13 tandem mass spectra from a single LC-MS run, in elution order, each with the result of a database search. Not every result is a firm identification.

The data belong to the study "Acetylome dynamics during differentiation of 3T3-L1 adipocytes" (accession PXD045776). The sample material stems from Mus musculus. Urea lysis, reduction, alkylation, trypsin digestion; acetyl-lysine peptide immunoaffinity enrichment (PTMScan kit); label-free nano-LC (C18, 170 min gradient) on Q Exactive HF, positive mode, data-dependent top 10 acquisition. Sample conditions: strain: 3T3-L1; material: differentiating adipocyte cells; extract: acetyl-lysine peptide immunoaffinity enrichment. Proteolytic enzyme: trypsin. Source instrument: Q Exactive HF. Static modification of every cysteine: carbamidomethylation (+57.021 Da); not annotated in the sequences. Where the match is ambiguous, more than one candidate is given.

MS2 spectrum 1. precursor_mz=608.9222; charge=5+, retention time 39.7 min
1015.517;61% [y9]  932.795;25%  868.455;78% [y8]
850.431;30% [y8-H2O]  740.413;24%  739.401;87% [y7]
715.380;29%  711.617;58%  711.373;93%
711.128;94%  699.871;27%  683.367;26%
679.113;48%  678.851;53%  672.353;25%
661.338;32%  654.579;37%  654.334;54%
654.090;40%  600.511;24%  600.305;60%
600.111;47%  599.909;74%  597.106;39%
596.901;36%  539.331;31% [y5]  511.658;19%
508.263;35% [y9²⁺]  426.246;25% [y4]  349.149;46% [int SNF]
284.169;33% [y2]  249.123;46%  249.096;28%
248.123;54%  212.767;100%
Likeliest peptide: VGADALEEEDNVLVLKKSNFEEALAAHK selected as M+1
Match probability: 0.55

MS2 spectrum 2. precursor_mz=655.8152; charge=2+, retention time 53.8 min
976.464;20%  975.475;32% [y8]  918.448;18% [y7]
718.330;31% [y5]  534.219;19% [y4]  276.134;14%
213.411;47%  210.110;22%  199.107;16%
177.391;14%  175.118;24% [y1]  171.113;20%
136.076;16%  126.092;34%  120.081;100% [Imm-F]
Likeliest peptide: TSFGSLK[+56.0262]DEDR
Match probability: 0.90
Theoretical neutral mass: 1309.6150 Da

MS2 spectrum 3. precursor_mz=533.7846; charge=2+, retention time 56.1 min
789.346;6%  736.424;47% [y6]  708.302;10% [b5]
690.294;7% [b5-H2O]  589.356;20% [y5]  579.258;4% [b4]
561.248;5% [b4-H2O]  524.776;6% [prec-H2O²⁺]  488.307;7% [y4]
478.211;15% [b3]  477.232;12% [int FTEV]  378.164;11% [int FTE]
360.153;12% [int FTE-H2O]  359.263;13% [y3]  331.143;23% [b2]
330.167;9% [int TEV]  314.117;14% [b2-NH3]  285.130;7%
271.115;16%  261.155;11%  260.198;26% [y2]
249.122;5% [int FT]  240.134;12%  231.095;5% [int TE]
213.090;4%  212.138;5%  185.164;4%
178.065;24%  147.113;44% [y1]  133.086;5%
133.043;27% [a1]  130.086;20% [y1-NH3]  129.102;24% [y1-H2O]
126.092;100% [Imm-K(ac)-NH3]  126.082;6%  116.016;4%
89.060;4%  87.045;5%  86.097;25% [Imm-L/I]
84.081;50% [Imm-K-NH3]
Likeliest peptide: CK[+42.0106]FTEVLK
Match probability: 0.90
Runners-up: [+42.0106]-CKFTEVLK (0.10)
Theoretical neutral mass: 1065.5529 Da

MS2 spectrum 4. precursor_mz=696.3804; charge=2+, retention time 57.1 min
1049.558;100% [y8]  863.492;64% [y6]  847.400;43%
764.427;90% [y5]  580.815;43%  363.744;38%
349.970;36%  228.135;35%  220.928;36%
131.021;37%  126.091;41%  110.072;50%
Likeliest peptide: LTQGEVYK[+56.0262]ELR
Match probability: 0.35

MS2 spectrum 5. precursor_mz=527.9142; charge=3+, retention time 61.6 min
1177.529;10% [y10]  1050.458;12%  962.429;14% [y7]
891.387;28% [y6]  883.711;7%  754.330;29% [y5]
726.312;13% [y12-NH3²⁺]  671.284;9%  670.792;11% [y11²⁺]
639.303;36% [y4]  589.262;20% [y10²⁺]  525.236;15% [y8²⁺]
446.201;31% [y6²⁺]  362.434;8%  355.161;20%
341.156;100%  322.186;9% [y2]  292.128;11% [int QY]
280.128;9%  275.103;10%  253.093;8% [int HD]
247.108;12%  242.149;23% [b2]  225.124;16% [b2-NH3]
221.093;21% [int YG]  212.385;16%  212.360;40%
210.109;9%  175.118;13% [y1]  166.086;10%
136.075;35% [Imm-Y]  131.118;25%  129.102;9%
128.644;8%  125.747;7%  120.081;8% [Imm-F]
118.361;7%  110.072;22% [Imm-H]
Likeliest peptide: IQYGASAHDWMFR
Match probability: 0.99
Theoretical neutral mass: 1580.7194 Da

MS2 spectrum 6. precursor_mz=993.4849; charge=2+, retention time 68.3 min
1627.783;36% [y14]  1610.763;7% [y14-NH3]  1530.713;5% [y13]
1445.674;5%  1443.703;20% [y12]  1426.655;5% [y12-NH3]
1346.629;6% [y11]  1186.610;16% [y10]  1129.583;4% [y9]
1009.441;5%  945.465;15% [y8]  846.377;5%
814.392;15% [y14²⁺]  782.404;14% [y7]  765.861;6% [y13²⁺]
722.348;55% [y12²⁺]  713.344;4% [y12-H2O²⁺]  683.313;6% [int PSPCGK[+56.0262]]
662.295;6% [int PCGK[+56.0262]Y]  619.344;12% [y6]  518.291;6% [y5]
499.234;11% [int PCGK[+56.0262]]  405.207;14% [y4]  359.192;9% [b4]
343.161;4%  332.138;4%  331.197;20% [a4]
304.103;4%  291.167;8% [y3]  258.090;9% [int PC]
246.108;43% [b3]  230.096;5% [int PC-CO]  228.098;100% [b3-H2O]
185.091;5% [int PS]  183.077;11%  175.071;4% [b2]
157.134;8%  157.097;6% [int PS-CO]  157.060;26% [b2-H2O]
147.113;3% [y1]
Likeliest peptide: SSAIPSPCGK[+56.0262]YYTLNGSK
Match probability: 0.90
Theoretical neutral mass: 1984.9564 Da

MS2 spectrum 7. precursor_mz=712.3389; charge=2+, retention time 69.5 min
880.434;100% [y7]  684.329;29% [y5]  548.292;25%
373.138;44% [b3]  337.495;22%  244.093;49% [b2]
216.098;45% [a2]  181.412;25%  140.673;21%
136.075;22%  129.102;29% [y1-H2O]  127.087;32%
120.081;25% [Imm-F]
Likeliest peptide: NEEK[+42.0106]PVQMMFK selected as M+1
Match probability: 0.50

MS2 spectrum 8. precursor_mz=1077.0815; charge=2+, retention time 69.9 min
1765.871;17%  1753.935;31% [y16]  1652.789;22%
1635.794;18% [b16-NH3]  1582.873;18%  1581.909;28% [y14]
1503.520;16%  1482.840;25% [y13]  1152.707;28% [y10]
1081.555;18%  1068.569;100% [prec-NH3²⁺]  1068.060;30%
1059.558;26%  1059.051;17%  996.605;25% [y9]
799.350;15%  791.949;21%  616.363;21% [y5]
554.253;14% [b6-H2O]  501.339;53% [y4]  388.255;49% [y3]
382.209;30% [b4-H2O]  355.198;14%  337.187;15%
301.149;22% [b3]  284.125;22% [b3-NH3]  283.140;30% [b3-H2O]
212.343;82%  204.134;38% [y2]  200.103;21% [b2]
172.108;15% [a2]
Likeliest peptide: QATVGDVNTDRPGLLDLK[+56.0262]GK
Match probability: 0.90
Theoretical neutral mass: 2152.1488 Da

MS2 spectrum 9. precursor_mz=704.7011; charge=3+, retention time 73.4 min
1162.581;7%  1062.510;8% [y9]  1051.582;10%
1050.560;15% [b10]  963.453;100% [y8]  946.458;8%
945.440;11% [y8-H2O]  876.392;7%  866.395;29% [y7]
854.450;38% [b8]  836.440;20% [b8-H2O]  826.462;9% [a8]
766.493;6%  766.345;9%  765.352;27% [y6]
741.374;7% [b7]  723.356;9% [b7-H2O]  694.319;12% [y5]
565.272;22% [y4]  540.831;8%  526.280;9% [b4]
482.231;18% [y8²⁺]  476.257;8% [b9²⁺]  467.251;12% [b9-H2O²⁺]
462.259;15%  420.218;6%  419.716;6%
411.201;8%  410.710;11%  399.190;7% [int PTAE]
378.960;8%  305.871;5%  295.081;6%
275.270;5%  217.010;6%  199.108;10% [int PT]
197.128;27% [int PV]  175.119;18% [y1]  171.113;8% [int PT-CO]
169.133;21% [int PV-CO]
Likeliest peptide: FGK[+56.0262]HGGTIPVVPTAEFQDR
Match probability: 0.90
Theoretical neutral mass: 2111.0800 Da

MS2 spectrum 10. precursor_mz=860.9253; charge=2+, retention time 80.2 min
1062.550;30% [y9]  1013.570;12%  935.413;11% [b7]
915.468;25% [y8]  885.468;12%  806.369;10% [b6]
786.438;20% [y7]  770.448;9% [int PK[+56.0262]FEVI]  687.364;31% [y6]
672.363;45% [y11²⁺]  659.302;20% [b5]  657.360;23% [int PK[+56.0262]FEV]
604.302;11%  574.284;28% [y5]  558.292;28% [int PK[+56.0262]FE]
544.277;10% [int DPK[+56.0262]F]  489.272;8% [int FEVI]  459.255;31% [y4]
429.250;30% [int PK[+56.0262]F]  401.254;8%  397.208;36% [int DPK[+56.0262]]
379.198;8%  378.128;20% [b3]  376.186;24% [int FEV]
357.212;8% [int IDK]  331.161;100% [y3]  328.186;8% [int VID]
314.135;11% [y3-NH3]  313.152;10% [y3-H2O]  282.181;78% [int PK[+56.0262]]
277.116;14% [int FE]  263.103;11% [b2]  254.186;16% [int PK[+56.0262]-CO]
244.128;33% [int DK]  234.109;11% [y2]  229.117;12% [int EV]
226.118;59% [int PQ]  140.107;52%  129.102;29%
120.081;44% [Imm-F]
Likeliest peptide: FDDPK[+56.0262]FEVIDKPQS
Match probability: 0.90
Theoretical neutral mass: 1719.8356 Da

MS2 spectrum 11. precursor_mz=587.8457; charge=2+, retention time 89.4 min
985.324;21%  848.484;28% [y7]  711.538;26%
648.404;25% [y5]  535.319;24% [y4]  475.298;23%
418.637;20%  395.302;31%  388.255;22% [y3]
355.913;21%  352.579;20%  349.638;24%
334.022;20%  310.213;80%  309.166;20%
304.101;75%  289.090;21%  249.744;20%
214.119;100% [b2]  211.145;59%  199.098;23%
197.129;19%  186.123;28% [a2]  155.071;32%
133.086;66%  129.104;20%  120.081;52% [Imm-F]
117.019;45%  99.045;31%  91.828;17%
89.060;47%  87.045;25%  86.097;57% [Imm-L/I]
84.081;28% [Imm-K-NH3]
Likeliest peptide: VNLAELFK[+56.0262]GK
Match probability: 0.90
Theoretical neutral mass: 1173.6758 Da

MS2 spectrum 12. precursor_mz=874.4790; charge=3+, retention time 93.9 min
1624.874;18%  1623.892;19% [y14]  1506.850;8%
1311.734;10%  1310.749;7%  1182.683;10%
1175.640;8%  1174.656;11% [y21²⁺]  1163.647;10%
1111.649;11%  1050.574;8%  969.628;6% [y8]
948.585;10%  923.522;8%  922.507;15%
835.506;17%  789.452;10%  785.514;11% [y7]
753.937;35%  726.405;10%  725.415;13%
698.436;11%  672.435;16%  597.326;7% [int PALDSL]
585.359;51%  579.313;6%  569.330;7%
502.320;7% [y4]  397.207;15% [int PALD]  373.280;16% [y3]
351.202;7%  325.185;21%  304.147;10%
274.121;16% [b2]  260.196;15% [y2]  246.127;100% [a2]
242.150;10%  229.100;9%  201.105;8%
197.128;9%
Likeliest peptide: CIPALDSLKPANEDQK[+56.0262]IGIEIIK
Match probability: 0.40

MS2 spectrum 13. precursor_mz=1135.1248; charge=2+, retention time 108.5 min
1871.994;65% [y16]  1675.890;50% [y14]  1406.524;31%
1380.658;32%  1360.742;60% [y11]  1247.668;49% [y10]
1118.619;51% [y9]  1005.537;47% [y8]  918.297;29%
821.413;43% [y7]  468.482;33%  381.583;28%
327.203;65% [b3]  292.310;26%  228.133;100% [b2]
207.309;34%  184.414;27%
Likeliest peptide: LNVAPVSDIIEIK[+56.0262]SPDTFVR
Match probability: 0.40